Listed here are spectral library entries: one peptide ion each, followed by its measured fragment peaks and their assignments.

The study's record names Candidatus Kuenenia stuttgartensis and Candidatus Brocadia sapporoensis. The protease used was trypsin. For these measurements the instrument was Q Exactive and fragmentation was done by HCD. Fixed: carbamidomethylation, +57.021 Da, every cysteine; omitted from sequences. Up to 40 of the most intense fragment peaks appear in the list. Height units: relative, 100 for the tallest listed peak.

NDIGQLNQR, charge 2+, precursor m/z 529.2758
74.061 11
84.045 8 imm(Q-NH3)
84.082 54
86.097 100 imm(L/I)
87.056 9 a1
88.040 15 imm(D)
95.061 11
101.072 7 imm(Q)
102.056 9
104.054 19
110.072 41
120.081 10
122.072 9
129.103 70
130.087 17
136.076 14
143.119 6
147.113 19
175.120 21 y1
184.073 9
185.057 6
199.182 14
201.124 20
202.083 15 a2
230.078 39 b2
248.162 6
249.124 7
332.163 7
343.163 8 b3
414.248 28
414.767 8
415.256 6
417.224 7 y3
465.798 13
488.212 6
546.329 8
698.357 6 y6-NH3
715.387 43 y6
732.280 14
828.479 8 y7
Estimated confidence: 99%

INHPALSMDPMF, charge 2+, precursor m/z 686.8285
104.054 81 imm(M)
110.072 77 imm(H)
115.087 27
116.071 40
120.082 100 imm(F)
129.103 33
136.076 49
153.103 48
159.092 11
166.087 54 y1
169.098 19 internal-PA
175.120 13
185.093 24 internal-DP-CO
196.061 17
201.107 95 internal-PM-CO
201.124 23 internal-LS
213.088 16 internal-DP
219.081 10 internal-SM
229.101 72 internal-PM
229.120 14
235.120 23 internal-HP
247.076 12 internal-MD
280.105 12
282.183 16 internal-PAL
297.128 35 y2
334.108 17 internal-SMD
347.184 16 b3-H2O
348.166 10 b3-NH3
365.195 77 b3
394.181 47 y3
490.239 12 b9++
533.286 27 b5
615.283 48 internal-PALSMD
646.371 31 b6
715.392 16 b7-H2O
733.407 19 b7
752.343 11
866.383 10
962.453 11 b9-NH3
979.470 73 b9
Estimated confidence: 99%